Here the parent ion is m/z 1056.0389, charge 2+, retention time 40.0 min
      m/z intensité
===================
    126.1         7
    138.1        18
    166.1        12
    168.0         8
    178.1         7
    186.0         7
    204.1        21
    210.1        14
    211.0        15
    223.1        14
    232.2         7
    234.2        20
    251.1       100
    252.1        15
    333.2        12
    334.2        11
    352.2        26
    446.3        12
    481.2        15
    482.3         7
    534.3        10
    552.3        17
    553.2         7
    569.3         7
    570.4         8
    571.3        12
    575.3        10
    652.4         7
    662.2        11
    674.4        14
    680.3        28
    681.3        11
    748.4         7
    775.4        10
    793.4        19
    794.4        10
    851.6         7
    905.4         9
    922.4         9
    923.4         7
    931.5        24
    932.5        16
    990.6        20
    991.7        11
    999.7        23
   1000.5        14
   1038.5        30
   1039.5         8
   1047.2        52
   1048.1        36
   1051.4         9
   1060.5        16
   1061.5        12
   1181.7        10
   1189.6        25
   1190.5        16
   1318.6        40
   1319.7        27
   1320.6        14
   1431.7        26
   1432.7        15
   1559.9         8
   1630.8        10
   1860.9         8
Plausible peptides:
- LHTEAQIQ[+0.9840]EEGTVVELTGR: 99%
Formula: C89H147N25O34
Monoisotopic mass: 2110.0542 Da
Precursor mass error: +4.3 ppm
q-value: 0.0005
From protein: Alpha-2-macroglobulin (A2M, P01023)
Protein positions: 320-338
Protein's organism: Homo sapiens
Peak annotations: 232.2: y(2)+ +GR; 333.2: y(3)+ +T; 446.3: y(4)+ +L; 575.3: y(5)+ +E; 674.4: y(6)+ +V; 931.5: y(9)+ +GTV; 1060.5: y(10)+ +E; 1189.6: y(11)+ +E; 1318.6: y(12)+ +Q[+0.9840]; 1431.7: y(13)+ +I; 1559.9: y(14)+ +Q; 1630.8: y(15)+ +A; 1860.9: y(17)+ +TE; 999.7: y(18)++ +H; 251.1: b(2)+ +LH; 352.2: b(3)+ +T; 481.2: b(4)+ +E; 552.3: b(5)+ +A; 680.3: b(6)+ +Q; 793.4: b(7)+ +I; 922.4: b(8)+ +Q[+0.9840]; 1051.4: b(9)+ +E; 990.6: y(18)-H2O++; 534.3: b(5)-H2O+; 662.2: b(6)-H2O+; 775.4: b(7)-H2O+; 905.4: b(8)-NH3+; 223.1: a(2)+; 652.4: a(6)+; 1047.2: parent-H2O++; 553.2: b(5)+ isotope; 681.3: b(6)+ isotope; 794.4: b(7)+ isotope; 932.5: y(9)+ isotope; 1061.5: y(10)+ isotope; 1190.5: y(11)+ isotope; 1319.7: y(12)+ isotope; 1432.7: y(13)+ isotope

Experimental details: Sample origin: Homo sapiens. Experimental condition: material: cerebrospinal fluid. enzyme=trypsin. MS2 spectra: HCD, acquired on Orbitrap Fusion Lumos. Fragment tolerance: 0.5 m/z.